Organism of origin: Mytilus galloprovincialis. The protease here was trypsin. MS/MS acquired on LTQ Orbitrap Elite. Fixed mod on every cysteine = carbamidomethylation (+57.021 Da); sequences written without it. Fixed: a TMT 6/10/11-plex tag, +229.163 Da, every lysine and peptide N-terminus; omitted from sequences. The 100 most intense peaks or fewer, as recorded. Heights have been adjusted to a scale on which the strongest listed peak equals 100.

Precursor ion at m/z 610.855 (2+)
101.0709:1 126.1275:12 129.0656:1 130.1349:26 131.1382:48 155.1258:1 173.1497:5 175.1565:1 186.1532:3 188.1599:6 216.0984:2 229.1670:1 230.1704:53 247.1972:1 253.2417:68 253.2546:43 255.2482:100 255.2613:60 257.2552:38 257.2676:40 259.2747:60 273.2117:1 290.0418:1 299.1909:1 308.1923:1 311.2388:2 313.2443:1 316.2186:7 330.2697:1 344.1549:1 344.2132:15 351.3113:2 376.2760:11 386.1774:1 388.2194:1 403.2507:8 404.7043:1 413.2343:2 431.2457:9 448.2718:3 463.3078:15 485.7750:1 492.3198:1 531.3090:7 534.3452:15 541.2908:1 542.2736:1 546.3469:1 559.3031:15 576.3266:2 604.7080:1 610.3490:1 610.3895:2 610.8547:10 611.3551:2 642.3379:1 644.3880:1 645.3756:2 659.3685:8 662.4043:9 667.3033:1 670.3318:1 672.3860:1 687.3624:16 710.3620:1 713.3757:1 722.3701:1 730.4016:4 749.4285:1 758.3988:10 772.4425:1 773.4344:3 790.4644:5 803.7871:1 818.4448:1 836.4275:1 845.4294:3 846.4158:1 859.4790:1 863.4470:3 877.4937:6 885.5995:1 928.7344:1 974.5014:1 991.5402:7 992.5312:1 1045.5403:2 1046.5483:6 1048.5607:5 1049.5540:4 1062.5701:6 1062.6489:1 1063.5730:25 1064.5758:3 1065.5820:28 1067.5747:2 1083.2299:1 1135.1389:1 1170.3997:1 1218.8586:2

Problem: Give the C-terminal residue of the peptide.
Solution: K (lysine).

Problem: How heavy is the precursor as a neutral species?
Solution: It is 1219.695 Da, since (m/z − 1.00728) × 2 gives that value.

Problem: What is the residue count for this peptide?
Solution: The peptide has 7 residues.

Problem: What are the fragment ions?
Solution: 101.0709 (imm(Q)); 126.1275 (reporter ion); 130.1349 (reporter ion); 131.1382 (reporter ion); 230.1704 (whole tag); 316.2186 (a(1)); 344.1549 (int SQQ); 344.2132 (b(1)); 376.2760 (y(1)); 403.2507 (a(2)); 413.2343 (b(2)-H2O); 431.2457 (b(2)); 463.3078 (y(2)); 531.3090 (a(3)); 534.3452 (y(3)); 541.2908 (b(3)-H2O); 542.2736 (b(3)-NH3); 559.3031 (b(3)); 610.8547 (precursor++); 611.3551 (precursor++ isotope); 644.3880 (y(4)-H2O); 645.3756 (y(4)-NH3); 659.3685 (a(4)); 662.4043 (y(4)); 670.3318 (b(4)-NH3); 687.3624 (b(4)); 730.4016 (a(5)); 758.3988 (b(5)); 773.4344 (y(5)-NH3); 790.4644 (y(5)); 845.4294 (b(6)); 859.4790 (y(6)-H2O); 877.4937 (y(6))

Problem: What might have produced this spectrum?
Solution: NSQQASK (confidence 0.99)

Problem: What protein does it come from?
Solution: MICOS complex subunit MIC13 (AM593_01520, A0A409V7G5), residues 35 to 41 (other genes whose proteins hold it: 1).

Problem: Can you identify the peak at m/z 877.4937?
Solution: You are looking at y(6) at m/z 877.4937, which corresponds to the last 6 residues (SQQASK), charge 1+.